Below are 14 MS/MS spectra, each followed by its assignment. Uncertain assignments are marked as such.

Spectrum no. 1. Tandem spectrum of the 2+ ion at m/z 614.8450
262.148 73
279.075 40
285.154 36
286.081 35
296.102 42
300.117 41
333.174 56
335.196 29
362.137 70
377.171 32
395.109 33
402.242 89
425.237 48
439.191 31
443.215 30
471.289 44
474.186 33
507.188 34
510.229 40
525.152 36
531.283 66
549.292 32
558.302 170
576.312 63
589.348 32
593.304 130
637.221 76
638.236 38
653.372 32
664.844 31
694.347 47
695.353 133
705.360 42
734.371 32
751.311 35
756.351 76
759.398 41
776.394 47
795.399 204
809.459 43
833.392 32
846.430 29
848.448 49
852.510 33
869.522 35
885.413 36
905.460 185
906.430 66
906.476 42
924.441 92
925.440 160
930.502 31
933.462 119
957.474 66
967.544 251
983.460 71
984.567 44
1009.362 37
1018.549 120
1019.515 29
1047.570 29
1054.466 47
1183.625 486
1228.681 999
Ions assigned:
| m/z | ion |
|---|---|
| 335.196 | y3 |
| 549.292 | y11-H2O^2+ |
| 558.302 | y11^2+ |
| 653.372 | b7 |
| 848.448 | y8 |
| 905.460 | y9 |
| 1018.549 | y10 |
| 1228.681 | p |
Plausible peptides:
1. LPLGSGQLQSTK 0.90
Calculated mass: 1227.6823 Da
Bonds covered: 6 of 11
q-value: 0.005
Organism: Mus musculus
Observed mass: 1227.675 Da

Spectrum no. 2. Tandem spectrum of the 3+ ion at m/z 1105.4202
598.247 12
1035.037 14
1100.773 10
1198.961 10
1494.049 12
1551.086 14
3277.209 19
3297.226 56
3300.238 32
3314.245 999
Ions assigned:
| m/z | ion |
|---|---|
| 1551.086 | y26^2+ |
| 3314.245 | p |
Plausible peptides:
1. VNDGVC[Carbamidomethyl]DC[Carbamidomethyl]C[Carbamidomethyl]DGTDEYNSGTVC[Carbamidomethyl]ENTC[Carbamidomethyl]REK 0.60
Observed mass: 3313.239 Da

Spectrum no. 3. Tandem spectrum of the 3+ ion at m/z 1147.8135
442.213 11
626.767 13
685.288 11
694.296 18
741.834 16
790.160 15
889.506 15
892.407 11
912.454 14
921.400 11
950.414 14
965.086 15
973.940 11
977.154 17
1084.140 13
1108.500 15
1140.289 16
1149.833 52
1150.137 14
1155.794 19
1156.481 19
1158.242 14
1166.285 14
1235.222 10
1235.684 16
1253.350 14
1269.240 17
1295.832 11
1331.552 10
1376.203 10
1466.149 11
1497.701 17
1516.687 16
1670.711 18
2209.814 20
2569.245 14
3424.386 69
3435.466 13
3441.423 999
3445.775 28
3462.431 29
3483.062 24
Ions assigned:
| m/z | ion |
|---|---|
| 685.288 | y12-H2O^2+ |
| 694.296 | y12^2+ |
| 892.407 | y15^2+ |
| 1670.711 | y14 |
| 3441.423 | p |
Plausible peptides:
1. GLNC[Carbamidomethyl]EQC[Carbamidomethyl]QDFYQDLPWHPAEDGHTHAC[Carbamidomethyl]R 0.60
Observed mass: 3440.419 Da

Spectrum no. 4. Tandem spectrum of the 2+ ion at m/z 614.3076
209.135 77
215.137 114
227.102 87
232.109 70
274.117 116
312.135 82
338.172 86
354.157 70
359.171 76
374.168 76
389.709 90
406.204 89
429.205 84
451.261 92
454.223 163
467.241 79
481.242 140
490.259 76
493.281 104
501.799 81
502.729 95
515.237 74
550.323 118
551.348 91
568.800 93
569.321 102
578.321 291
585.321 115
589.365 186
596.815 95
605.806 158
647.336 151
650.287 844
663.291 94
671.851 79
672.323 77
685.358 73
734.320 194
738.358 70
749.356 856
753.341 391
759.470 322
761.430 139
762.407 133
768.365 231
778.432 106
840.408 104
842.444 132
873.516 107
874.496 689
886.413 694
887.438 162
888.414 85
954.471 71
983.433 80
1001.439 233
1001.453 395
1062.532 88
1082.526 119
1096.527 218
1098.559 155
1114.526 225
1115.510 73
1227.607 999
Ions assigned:
| m/z | ion |
|---|---|
| 359.171 | internal VC[Carbamidomethyl]V |
| 374.168 | y3-NH3 |
| 490.259 | y4 |
| 578.321 | b5 |
| 650.287 | y5 |
| 738.358 | b6 |
| 749.356 | y6 |
| 886.413 | y7 |
| 983.433 | y8-H2O |
| 1001.453 | y8 |
| 1096.527 | y9-H2O |
| 1114.526 | y9 |
| 1227.607 | p |
Plausible peptides:
1. LLDHVC[Carbamidomethyl]VESR 0.99
Calculated mass: 1226.6078 Da
Bonds covered: 6 of 9
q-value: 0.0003
Organism: Mus musculus
Observed mass: 1226.601 Da

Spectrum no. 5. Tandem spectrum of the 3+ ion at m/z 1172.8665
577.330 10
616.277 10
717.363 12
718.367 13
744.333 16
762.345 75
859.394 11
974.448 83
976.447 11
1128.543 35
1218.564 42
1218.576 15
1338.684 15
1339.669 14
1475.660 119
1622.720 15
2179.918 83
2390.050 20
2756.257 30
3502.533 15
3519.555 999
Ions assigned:
| m/z | ion |
|---|---|
| 577.330 | internal PPTAPL |
| 616.277 | b5-H2O |
| 717.363 | y6 |
| 744.333 | b6-H2O |
| 762.345 | b6 |
| 859.394 | b7 |
| 974.448 | y8 |
| 1128.543 | b10 |
| 1218.564 | y10 |
| 1338.684 | b12 |
| 1475.660 | y12 |
| 1622.720 | y13 |
Plausible peptides:
1. EPPYFQPPTAPLPQNGC[Carbamidomethyl]FPC[Carbamidomethyl]PFPC[Carbamidomethyl]QAQQSR 0.90
Calculated mass: 3515.5849 Da
Bonds covered: 9 of 29
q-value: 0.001
Organism: Mus musculus
Observed mass: 3515.578 Da

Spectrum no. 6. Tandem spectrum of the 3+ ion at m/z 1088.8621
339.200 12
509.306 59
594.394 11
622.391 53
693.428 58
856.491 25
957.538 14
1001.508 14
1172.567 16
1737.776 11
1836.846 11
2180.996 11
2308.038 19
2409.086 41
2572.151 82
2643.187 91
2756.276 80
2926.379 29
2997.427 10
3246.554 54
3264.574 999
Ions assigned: nothing assigned
Plausible peptides: none found
Observed mass: 3263.564 Da

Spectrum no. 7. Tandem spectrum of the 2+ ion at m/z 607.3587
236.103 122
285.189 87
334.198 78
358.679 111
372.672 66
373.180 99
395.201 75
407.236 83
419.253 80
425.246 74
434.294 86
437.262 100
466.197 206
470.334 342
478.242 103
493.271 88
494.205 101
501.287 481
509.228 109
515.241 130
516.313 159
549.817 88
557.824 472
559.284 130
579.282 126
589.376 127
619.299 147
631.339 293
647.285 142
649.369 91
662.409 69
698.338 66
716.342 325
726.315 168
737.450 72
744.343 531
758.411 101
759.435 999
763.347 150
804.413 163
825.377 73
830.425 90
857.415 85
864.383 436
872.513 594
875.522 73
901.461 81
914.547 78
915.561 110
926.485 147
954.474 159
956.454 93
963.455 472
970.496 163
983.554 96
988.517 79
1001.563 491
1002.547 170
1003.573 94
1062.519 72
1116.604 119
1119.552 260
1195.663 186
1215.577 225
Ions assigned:
| m/z | ion |
|---|---|
| 501.287 | y8^2+ |
| 516.313 | y4 |
| 557.824 | y9^2+ |
| 631.339 | y5 |
| 759.435 | y6 |
| 872.513 | y7 |
| 983.554 | y8-H2O |
| 1001.563 | y8 |
Plausible peptides:
1. VLELKDELVR 0.98
Calculated mass: 1212.7078 Da
Bonds covered: 6 of 9
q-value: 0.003
Organism: Mus musculus
Observed mass: 1212.703 Da

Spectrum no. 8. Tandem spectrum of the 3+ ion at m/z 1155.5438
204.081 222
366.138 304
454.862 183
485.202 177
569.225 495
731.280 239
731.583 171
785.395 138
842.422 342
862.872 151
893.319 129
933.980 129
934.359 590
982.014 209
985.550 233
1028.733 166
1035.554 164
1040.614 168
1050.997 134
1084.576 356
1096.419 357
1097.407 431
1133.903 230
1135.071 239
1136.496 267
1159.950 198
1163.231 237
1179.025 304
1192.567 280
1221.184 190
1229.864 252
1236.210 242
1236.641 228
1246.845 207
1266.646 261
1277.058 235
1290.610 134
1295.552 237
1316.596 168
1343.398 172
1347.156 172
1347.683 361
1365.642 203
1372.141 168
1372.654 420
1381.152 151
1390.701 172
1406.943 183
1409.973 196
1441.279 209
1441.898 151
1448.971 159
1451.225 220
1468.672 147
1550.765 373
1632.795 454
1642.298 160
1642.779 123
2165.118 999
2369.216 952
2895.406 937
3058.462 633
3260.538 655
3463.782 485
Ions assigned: nothing assigned
Plausible peptides: no confident match
Observed mass: 3463.610 Da

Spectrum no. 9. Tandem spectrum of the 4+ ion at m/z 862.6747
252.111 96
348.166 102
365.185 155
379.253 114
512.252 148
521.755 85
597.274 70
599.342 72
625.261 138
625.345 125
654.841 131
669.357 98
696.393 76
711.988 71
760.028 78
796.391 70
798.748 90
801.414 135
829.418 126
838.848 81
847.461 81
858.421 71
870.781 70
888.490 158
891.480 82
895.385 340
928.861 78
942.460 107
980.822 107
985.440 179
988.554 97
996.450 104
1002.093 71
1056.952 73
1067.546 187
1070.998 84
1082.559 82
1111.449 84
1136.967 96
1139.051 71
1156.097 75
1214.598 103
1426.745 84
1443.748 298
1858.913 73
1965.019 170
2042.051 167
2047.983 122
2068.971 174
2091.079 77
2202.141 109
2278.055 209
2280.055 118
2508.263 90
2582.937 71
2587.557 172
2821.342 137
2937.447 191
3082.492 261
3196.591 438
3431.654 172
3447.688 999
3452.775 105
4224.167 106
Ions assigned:
| m/z | ion |
|---|---|
| 252.111 | b2 |
| 348.166 | b3-NH3 |
| 512.252 | b4 |
| 625.345 | b5 |
| 654.841 | b12^2+ |
| 696.393 | b6 |
| 858.421 | p-NH3^4+ |
| 895.385 | y7 |
| 985.440 | y17^2+ |
| 996.450 | y8 |
| 1082.559 | b10-H2O |
| 1111.449 | y9 |
| 1139.051 | y20^2+ |
| 2068.971 | y18 |
| 3196.591 | y29 |
| 3447.688 | p |
Plausible peptides:
1. NHLFLAGSFLAHAVGHLLDVSHDTPGC[Carbamidomethyl]VC[Carbamidomethyl]FR 0.90
Calculated mass: 3446.6765 Da
Bonds covered: 11 of 30
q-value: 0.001
Organism: Mus musculus
Observed mass: 3446.670 Da

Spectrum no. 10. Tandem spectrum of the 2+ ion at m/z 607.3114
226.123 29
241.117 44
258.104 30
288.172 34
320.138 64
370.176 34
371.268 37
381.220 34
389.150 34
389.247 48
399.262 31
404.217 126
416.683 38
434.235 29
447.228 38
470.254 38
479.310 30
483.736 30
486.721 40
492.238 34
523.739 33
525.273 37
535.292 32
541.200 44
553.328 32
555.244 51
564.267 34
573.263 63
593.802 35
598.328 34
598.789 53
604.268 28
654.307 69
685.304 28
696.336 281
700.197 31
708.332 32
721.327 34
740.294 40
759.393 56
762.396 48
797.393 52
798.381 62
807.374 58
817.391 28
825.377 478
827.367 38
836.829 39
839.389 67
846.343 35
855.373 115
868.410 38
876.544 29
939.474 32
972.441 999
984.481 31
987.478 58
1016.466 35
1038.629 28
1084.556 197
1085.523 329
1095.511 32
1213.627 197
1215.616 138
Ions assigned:
| m/z | ion |
|---|---|
| 389.247 | b3 |
| 404.217 | y3 |
| 447.228 | b7-H2O^2+ |
| 486.721 | y7^2+ |
| 598.789 | p-NH3^2+ |
| 696.336 | y5 |
| 807.374 | y6-H2O |
| 825.377 | y6 |
| 972.441 | y7 |
| 1085.523 | y8 |
Plausible peptides:
1. KIFEYETQR 0.60
Observed mass: 1212.608 Da

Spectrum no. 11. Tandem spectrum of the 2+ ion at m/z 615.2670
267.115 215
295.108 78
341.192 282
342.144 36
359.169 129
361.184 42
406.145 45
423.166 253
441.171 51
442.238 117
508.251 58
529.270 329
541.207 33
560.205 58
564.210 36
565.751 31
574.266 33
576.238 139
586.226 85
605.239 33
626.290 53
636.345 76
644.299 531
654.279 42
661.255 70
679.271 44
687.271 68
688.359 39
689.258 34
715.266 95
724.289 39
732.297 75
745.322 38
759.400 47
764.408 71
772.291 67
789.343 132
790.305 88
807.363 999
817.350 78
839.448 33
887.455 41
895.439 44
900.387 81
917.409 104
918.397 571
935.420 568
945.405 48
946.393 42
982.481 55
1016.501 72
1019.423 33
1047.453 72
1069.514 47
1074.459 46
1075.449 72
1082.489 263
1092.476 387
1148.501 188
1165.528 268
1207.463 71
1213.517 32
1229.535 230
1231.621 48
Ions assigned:
| m/z | ion |
|---|---|
| 361.184 | y3 |
| 508.251 | y4 |
| 636.345 | y5 |
| 764.408 | y6 |
| 982.481 | y8 |
| 1069.514 | y9 |
Plausible peptides:
1. C[Carbamidomethyl]SSMQKFGER 0.90
Calculated mass: 1228.5329 Da
Bonds covered: 6 of 9
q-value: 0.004
Organism: Mus musculus
Observed mass: 1228.519 Da

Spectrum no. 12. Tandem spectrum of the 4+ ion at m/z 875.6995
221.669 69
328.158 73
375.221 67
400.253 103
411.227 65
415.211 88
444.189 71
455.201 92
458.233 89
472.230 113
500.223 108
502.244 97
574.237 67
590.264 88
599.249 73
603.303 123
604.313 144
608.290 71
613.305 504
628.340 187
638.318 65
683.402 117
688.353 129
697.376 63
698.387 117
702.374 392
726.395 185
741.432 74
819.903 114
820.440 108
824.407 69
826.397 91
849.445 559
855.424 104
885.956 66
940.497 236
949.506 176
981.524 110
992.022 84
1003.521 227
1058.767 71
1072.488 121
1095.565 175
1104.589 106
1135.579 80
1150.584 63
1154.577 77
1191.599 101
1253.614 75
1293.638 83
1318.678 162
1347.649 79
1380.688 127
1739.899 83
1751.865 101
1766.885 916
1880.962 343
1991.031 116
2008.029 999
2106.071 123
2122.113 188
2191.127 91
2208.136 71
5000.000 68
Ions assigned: nothing assigned
Plausible peptides: unknown
Observed mass: 3498.769 Da

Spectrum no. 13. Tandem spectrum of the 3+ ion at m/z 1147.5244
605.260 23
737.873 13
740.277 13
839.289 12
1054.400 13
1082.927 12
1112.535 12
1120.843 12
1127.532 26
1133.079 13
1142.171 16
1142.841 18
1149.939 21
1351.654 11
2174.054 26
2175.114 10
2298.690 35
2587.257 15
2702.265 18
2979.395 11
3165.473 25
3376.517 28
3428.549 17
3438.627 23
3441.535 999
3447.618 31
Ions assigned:
| m/z | ion |
|---|---|
| 737.873 | y12^2+ |
| 740.277 | b5 |
| 1054.400 | b8 |
| 2174.054 | y18 |
Plausible peptides:
1. M[Oxidation]EWNYDAQVNAQQWADKC[Carbamidomethyl]TFSHSPIELR 0.60
Observed mass: 3439.551 Da

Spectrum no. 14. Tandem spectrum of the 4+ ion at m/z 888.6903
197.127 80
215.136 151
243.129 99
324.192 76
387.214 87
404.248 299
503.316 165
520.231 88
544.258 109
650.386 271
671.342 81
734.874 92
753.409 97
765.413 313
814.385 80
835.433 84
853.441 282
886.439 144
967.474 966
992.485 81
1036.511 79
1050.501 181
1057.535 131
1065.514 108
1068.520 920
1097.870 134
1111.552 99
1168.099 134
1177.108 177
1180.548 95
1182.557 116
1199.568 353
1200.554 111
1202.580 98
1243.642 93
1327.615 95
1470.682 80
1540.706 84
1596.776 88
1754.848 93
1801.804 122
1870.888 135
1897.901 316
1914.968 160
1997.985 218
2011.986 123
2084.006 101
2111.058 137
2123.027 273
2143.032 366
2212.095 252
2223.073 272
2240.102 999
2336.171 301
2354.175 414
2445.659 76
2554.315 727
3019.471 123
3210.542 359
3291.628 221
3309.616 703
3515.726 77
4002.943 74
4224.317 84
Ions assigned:
| m/z | ion |
|---|---|
| 215.136 | a2 |
| 324.192 | b3-H2O |
| 404.248 | y4 |
| 503.316 | y5 |
| 544.258 | b5 |
| 650.386 | y6 |
| 734.874 | y14^2+ |
| 765.413 | y7 |
| 967.474 | y9 |
| 1050.501 | y10-H2O |
| 1068.520 | y10 |
| 1111.552 | b20-H2O^2+ |
| 1168.099 | b21-H2O^2+ |
| 1177.108 | b21^2+ |
| 1199.568 | y11 |
| 1596.776 | y29-H2O^2+ |
| 2084.006 | b18 |
| 2123.027 | b19-H2O |
| 2212.095 | a20 |
| 2223.073 | b20-NH3 |
| 2240.102 | b20 |
| 2336.171 | b21-NH3 |
| 3210.542 | y29 |
| 3291.628 | y30-H2O |
| 3309.616 | y30 |
Plausible peptides:
1. EIVSDLIDSC[Carbamidomethyl]MKNLHNITGVLMTDSDFVSAVK 0.90
Calculated mass: 3550.7357 Da
Bonds covered: 12 of 31
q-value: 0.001
Observed mass: 3550.732 Da

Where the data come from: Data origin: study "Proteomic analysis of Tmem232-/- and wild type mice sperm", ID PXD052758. This sample is of Mus musculus origin. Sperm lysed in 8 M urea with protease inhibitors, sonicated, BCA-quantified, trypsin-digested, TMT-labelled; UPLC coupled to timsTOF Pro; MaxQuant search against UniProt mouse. For digestion, trypsin was used. Mass spectrometer used: timsTOF Pro. The peak lists were processed by MaxQuant, which moves fragments of known charge to their 1+ m/z.